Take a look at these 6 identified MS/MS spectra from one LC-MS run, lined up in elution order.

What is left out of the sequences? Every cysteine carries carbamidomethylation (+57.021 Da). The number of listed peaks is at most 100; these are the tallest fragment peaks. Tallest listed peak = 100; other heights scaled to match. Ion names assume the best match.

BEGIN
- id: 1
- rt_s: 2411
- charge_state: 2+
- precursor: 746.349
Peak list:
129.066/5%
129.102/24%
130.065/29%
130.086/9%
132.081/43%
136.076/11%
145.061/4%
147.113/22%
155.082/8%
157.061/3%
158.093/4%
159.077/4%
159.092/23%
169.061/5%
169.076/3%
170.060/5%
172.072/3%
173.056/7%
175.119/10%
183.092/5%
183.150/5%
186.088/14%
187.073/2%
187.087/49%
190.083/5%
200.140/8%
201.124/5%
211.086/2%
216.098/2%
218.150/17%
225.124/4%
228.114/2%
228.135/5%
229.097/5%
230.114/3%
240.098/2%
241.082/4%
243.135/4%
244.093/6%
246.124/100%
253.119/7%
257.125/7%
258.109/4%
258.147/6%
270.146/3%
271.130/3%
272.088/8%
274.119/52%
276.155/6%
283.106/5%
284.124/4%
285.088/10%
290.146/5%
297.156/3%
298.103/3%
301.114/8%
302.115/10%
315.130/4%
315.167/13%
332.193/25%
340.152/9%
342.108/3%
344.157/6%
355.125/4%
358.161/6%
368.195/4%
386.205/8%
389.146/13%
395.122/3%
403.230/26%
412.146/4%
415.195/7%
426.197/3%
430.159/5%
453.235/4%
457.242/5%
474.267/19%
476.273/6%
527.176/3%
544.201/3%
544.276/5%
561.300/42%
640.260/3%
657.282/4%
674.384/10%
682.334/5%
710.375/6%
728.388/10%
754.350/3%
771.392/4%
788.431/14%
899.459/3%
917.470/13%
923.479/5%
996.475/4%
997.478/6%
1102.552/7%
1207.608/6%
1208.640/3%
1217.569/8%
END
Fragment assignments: y1 +K at 147.11; y2 +A at 218.15; y3 +N at 332.19; y4 +A at 403.23; y5 +A at 474.27; y6 +S at 561.30; y7 +I at 674.38; y8 +N at 788.43; y9 +E at 917.47; y11 +GQ at 1102.55; y12 +D at 1217.57; b2 +SW at 274.12; b3 +D at 389.15; y1-H2O at 129.10; y1-NH3 at 130.09; y2-H2O at 200.14; y2-NH3 at 201.12; y3-NH3 at 315.17; y4-NH3 at 386.21; y5-NH3 at 457.24; y6-NH3 at 544.28; y9-H2O at 899.46; a2 at 246.12; internal-DG-CO at 145.06; internal-GQ-CO at 158.09; internal-SA at 159.08; internal-DG at 173.06; internal-GQ at 186.09; internal-EN-CO at 216.10; internal-NI at 228.14; internal-SAA at 230.11; internal-QE-H2O at 240.10; internal-EN at 244.09; internal-AAN at 257.13; internal-QE at 258.11; internal-DGQ at 301.11; internal-WD at 302.12; internal-GQE at 315.13; internal-SAAN at 344.16; internal-DGQE at 430.16; immonium W at 159.09
Candidate: SWDGQENISAANAK picked at isotope +1 - 0.99

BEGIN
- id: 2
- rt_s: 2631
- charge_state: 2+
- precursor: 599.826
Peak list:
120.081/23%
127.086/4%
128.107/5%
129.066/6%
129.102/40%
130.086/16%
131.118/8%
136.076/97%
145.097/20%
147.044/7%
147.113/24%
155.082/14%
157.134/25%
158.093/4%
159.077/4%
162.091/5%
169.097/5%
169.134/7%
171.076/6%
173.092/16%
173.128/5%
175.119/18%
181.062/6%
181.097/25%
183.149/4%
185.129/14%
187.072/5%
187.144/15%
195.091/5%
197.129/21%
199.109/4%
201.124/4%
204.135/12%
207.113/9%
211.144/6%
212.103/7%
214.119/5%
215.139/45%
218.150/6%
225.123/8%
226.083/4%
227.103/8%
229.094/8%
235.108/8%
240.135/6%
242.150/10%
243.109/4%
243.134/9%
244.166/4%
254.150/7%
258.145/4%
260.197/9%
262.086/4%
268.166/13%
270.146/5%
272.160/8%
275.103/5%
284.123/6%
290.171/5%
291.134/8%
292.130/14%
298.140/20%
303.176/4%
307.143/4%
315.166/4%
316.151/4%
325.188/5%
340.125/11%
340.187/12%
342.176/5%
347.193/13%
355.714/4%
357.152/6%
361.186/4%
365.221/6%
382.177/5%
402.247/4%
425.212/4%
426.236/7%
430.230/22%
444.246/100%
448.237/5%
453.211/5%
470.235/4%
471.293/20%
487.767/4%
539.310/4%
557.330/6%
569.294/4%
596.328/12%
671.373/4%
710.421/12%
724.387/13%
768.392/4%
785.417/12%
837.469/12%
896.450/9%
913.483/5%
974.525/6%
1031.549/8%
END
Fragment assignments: y1 +K at 147.11; y2 +E[Methyl] at 290.17; y3 +G at 347.19; y4 +P at 444.25; y5 +L at 557.33; y6 +N at 671.37; y7 +N at 785.42; y8 +Q at 913.48; b2 +AT at 173.09; y1-H2O at 129.10; y1-NH3 at 130.09; y2-H2O at 272.16; y4-H2O at 426.24; y7-NH3 at 768.39; y8-NH3 at 896.45; y8-H2O++ at 448.24; b2-H2O at 155.08; b3-H2O at 268.17; a2 at 145.10; internal-PGE[Methyl] at 298.14; internal-NLP at 325.19; internal-NNL at 342.18; internal-QNN at 357.15; internal-LQNN at 470.24
Candidate: ATLQNNLPGE[Methyl]K - 0.90

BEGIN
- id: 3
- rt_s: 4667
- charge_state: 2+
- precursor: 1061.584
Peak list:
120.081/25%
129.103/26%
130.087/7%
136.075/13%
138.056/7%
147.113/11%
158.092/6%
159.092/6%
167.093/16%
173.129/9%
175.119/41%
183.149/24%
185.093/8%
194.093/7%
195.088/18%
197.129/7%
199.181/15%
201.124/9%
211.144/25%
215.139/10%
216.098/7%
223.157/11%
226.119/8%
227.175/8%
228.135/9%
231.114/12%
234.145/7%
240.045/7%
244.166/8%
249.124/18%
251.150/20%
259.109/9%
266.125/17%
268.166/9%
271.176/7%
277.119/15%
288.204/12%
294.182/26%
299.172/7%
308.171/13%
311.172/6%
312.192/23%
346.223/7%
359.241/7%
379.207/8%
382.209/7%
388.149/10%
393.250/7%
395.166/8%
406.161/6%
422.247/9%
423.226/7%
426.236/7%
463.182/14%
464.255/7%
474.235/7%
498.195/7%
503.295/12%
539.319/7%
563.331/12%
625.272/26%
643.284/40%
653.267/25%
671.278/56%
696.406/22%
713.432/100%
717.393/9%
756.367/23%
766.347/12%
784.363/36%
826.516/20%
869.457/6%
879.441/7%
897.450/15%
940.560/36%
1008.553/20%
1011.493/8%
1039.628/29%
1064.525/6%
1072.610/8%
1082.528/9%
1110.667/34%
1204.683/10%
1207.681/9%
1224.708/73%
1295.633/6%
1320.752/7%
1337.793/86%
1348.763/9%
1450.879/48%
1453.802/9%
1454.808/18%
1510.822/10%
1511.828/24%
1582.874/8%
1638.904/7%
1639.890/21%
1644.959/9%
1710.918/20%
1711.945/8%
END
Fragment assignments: y1 +R at 175.12; y2 +L at 288.20; y4 +SQ at 503.30; y6 +PL at 713.43; y7 +I at 826.52; y8 +N at 940.56; y9 +V at 1039.63; y10 +A at 1110.67; y11 +N at 1224.71; y12 +L at 1337.79; y13 +L at 1450.88; y15 +GH at 1644.96; b2 +EF at 277.12; b3 +E at 406.16; b6 +AGH at 671.28; b7 +L at 784.36; b8 +L at 897.45; b9 +N at 1011.49; b10 +A at 1082.53; b12 +VN at 1295.63; y1-NH3 at 158.09; y2-NH3 at 271.18; y6-NH3 at 696.41; y11-NH3 at 1207.68; b2-H2O at 259.11; b3-H2O at 388.15; b6-H2O at 653.27; b7-H2O at 766.35; b8-H2O at 879.44; b10-H2O at 1064.53; a2 at 249.12; a6 at 643.28; a7 at 756.37; a8 at 869.46; internal-GH-CO at 167.09; internal-LS-CO at 173.13; internal-IP-CO at 183.15; internal-GH at 195.09; internal-LL-CO at 199.18; internal-LS at 201.12; internal-IP at 211.14; internal-SQ at 216.10; internal-HL-CO at 223.16; internal-LL at 227.18; internal-LN at 228.14; internal-HL at 251.15; internal-AGH at 266.13; internal-LNA at 299.17; internal-GHL at 308.17; internal-AGHL at 379.21; internal-EAGH at 395.17; internal-PLSQ at 426.24; internal-PLSQL at 539.32; immonium F at 120.08
Candidate: EFEAGHLLNAVNIPLSQLR picked at isotope +1 - 0.99

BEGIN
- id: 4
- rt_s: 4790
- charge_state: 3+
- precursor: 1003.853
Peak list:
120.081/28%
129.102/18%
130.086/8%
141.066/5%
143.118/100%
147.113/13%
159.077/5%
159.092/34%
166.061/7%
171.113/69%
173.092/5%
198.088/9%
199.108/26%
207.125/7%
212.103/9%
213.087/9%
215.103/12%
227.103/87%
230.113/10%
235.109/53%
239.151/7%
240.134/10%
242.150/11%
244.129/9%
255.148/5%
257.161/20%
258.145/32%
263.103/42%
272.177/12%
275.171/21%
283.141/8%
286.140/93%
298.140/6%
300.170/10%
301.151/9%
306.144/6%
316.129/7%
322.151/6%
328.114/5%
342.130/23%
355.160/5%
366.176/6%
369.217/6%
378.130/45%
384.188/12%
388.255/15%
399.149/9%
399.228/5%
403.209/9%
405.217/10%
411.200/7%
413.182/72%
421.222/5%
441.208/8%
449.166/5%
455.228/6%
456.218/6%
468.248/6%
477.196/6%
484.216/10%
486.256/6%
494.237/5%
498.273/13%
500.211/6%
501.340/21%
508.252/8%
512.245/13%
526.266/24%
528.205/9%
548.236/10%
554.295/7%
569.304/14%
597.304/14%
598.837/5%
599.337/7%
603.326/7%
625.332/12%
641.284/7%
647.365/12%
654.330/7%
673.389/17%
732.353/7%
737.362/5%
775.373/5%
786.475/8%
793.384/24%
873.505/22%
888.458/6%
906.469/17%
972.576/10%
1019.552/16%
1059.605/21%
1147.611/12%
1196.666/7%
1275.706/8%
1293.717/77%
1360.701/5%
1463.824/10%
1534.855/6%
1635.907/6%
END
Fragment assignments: y1 +K at 147.11; y2 +Q at 275.17; y3 +L at 388.26; y4 +L at 501.34; y6 +GD at 673.39; y7 +L at 786.48; y8 +S at 873.51; y9 +V at 972.58; y10 +S at 1059.61; y11 +H at 1196.67; y11++ at 598.84; y12 +P at 1293.72; y12++ at 647.37; y14 +GI at 1463.82; y15 +A at 1534.86; y16 +T at 1635.91; b2 +AV at 171.11; b3 +D at 286.14; b5 +FD at 548.24; y1-H2O at 129.10; y1-NH3 at 130.09; y2-H2O at 257.16; y5-NH3 at 599.34; y12-H2O at 1275.71; a2 at 143.12; a3 at 258.15; internal-GT-H2O at 141.07; internal-GT at 159.08; internal-TA at 173.09; internal-PE-CO at 199.11; internal-AGT-H2O at 212.10; internal-DP at 213.09; internal-VD at 215.10; internal-PE at 227.10; internal-AGT at 230.11; internal-DF-CO at 235.11; internal-LQ at 242.15; internal-ATA at 244.13; internal-DF at 263.10; internal-WL-CO at 272.18; internal-WL at 300.17; internal-AGTA at 301.15; internal-EW at 316.13; internal-PHS at 322.15; internal-DPE at 342.13; internal-DFD at 378.13; internal-HSVS at 411.20; internal-PEW at 413.18; internal-PHSV at 421.22; internal-VDFD at 477.20; internal-PHSVS at 508.25; internal-PEWL at 526.27; internal-PEWLA at 597.30; internal-PEWLAG at 654.33; immonium F at 120.08; immonium W at 159.09
Candidate: AVDFDPEWLAGTATAGIPHSVSLGDLLQK picked at isotope +1 - 0.99

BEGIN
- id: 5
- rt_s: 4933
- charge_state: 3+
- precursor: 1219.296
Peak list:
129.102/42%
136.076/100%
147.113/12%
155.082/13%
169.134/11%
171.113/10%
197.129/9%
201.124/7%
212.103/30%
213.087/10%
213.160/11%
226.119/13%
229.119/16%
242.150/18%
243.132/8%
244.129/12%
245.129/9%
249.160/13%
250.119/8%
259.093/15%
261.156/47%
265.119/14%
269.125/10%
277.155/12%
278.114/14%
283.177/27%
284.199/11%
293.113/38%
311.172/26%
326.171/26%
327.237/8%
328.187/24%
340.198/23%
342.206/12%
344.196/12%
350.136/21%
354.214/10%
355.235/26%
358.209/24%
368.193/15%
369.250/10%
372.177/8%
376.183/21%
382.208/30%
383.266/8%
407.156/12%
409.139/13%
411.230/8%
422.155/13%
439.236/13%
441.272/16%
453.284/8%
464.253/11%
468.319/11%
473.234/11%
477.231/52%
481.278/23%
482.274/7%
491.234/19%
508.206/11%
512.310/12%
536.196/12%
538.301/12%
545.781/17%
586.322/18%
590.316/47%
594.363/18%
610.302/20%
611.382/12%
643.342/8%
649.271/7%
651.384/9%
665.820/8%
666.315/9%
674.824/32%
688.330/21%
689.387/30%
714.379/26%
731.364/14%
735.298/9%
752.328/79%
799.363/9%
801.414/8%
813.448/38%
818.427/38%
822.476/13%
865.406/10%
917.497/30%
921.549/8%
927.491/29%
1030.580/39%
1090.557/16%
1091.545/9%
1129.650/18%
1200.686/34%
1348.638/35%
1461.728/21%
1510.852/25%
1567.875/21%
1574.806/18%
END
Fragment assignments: y1 +K at 147.11; y2 +N at 261.16; y3 +D at 376.18; y4 +T at 477.23; y5 +L at 590.32; y6 +V at 689.39; y7 +E at 818.43; y8 +V at 917.50; y9 +L at 1030.58; y10 +V at 1129.65; y11 +A at 1200.69; y15 at 1510.85; y16 +G at 1567.88; b4 at 344.20; b5 +E at 473.23; b6 +L at 586.32; b7 +G at 643.34; b8 +A at 714.38; b9 +V at 813.45; b10 +N at 927.49; b10++ at 464.25; b11 +Y at 1090.56; b11++ at 545.78; b12++ +E at 610.30; b13 +E at 1348.64; b13++ at 674.82; b14 +L at 1461.73; b14++ at 731.36; b15 +L at 1574.81; y1-H2O at 129.10; y2-NH3 at 244.13; b13-H2O++ at 665.82; b13-NH3++ at 666.32; internal-GP at 155.08; internal-LG at 171.11; internal-VE-CO at 201.12; internal-GPG at 212.10; internal-VL at 213.16; internal-VE at 229.12; internal-LGA at 242.15; internal-LY-CO at 249.16; internal-NY-CO at 250.12; internal-EE at 259.09; internal-YE-CO at 265.12; internal-GPGG at 269.13; internal-LY at 277.16; internal-NY at 278.11; internal-AVL at 284.20; internal-YE at 293.11; internal-PGGV at 311.17; internal-VEV at 328.19; internal-LVE at 342.21; internal-YEG at 350.14; internal-EEL at 372.18; internal-PGGVA at 382.21; internal-VAVL at 383.27; internal-NYE at 407.16; internal-YEE at 422.16; internal-VLVE at 441.27; internal-PGGVAV at 481.28; internal-NYEE at 536.20; immonium Y at 136.08
Candidate: KGTGELGAVNYEELLYEGYGPGGVAVLVEVLTDNK picked at isotope +2 - 0.99

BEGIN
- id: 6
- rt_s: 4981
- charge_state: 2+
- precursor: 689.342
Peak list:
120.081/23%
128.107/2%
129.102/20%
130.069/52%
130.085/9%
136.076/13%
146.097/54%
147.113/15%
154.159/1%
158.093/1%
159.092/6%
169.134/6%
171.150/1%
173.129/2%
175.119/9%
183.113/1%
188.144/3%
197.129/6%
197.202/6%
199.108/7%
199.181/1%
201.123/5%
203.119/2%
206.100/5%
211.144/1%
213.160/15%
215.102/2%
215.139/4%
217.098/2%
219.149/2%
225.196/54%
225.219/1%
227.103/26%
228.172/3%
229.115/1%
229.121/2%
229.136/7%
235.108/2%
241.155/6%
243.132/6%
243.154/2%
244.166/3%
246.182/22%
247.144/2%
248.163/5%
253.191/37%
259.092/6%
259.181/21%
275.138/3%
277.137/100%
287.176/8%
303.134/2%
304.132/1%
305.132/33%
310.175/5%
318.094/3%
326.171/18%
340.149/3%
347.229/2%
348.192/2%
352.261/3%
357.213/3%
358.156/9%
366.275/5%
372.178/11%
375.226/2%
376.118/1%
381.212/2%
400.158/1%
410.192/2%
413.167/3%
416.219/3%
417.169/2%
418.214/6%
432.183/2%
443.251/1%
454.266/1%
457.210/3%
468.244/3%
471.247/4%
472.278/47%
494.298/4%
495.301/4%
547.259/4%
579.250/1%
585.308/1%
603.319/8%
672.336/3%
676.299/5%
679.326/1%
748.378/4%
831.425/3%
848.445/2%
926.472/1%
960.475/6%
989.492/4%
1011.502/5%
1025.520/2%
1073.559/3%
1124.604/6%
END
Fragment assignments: y1 +K at 147.11; y2 +V at 246.18; y3 +E at 375.23; y4 +P at 472.28; y5 +M at 603.32; y7 +EV at 831.43; y7++ at 416.22; y8 +E at 960.48; y9 +I at 1073.56; b2 +[Delta:H(2)C(2)]-FM at 305.13; b3 +I at 418.21; b4 +E at 547.26; b5 +E at 676.30; y1-H2O at 129.10; y1-NH3 at 130.09; y2-H2O at 228.17; y3-H2O at 357.21; y4-H2O at 454.27; y5-H2O at 585.31; a1 at 146.10; a2 at 277.14; internal-PE-CO at 199.11; internal-IE-CO at 215.14; internal-PE at 227.10; internal-IE at 243.13; internal-EE at 259.09; internal-PEV at 326.17; internal-IEE at 372.18; internal-EVMP at 457.21; internal-IEEV at 471.25; immonium F at 120.08
Candidate: [Delta:H(2)C(2)]-FMIEEVMPEVK - 0.90

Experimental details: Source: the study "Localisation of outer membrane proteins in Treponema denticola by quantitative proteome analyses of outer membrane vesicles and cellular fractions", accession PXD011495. Sample organism: Treponema denticola ATCC 35405. Sample details: strain: ATCC 35405. The sample was digested using trypsin. The mass spectrometer used was Q Exactive, with HCD as the fragmentation method.